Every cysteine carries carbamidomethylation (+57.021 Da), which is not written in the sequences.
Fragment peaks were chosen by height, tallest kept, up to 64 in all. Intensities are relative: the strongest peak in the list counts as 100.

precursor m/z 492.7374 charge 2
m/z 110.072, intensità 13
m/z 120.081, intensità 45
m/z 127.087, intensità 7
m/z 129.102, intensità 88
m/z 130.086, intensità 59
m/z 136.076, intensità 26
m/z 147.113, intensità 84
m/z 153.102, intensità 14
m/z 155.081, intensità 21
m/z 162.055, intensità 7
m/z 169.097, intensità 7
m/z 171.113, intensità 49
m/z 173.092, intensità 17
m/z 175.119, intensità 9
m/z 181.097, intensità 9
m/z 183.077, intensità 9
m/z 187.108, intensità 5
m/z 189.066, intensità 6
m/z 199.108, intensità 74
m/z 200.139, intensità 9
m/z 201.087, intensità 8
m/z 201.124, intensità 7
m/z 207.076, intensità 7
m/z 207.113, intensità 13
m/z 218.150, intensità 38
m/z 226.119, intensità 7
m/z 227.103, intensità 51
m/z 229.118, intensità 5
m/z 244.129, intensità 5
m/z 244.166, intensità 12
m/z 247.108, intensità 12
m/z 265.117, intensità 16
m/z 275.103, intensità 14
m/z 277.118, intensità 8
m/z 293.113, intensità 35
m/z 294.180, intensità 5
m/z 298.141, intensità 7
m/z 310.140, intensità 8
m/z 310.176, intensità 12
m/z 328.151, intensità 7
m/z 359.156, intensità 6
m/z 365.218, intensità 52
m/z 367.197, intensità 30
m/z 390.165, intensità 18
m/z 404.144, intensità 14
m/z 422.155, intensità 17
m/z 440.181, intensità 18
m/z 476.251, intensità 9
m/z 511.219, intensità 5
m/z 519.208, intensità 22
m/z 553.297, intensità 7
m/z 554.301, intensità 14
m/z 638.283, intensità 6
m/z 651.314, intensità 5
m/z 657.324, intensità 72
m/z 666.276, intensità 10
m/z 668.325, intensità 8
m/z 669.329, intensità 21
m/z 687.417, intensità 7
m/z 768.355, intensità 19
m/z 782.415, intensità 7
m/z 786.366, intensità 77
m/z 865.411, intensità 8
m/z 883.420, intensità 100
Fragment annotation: 883.420 is y7, 129.102 is y1-H2O, 147.113 is y1, 786.366 is y6, 199.108 is b2, 657.324 is y5, 130.086 is y1-NH3, 365.218 is y3, 227.103 is PE internal, 171.113 is a2, 120.081 is imm(F), 218.150 is y2, 293.113 is EY internal, 136.076 is imm(Y), 519.208 is PEYE internal, 768.355 is y6-H2O, 440.181 is YEF internal, 390.165 is PEY internal, 422.155 is EYE internal, 265.117 is EY-CO internal, 404.144 is EYE-H2O internal, 275.103 is EY-H2O internal, 666.276 is PEYEF internal, 181.097 is b2-H2O, 476.251 is y4-H2O, 200.139 is y2-H2O, 277.118 is EF internal, 865.411 is y7-H2O, 310.140 is b3-H2O, 328.151 is b3, 201.124 is y2-NH3, 511.219 is YEFA internal
Candidate peptides:
1) TPEYEFAK	almost certain
Modified residues: none
Elemental formula: C46H65N9O15
Precursor mass error: +0.2 ppm
Matched intensity: 77%
Backbone bonds with an ion: 6 of 7
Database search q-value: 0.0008
Measured neutral mass: 983.460 Da
Stretches of unproven order: Y4-E5

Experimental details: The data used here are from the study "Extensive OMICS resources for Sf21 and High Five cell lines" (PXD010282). The study covers Spodoptera frugiperda and Trichoplusia ni. Recorded for this sample: strain: Sf21; material: cells; extract: tryptic peptides, high pH reversed-phase prefractionated; method: MaxQuant Andromeda peak list, HCD FTMS. Enzyme: trypsin. Fragment peaks have been charge-reduced to 1+ wherever their charge could be determined.